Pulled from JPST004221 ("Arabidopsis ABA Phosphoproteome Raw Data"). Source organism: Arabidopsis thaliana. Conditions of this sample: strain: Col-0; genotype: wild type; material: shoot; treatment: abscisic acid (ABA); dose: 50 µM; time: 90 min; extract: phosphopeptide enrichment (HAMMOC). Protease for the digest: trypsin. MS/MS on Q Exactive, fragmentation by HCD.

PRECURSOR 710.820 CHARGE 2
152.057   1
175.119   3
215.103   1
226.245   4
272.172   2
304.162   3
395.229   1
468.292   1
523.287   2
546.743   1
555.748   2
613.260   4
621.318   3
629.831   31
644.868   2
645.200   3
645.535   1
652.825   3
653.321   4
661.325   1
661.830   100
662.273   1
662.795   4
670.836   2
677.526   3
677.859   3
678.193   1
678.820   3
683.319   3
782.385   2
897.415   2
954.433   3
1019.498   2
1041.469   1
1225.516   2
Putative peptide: RLM(ox)LEYAGS(ph)ER (55%)
Measured neutral mass: 1419.625 Da
Assignments:
- y1, 175.119
- y2, 304.162
- b9-H3PO4, 1019.498
- parent-H3PO4 2+, 661.830
- parent-CH4SO 2+, 678.820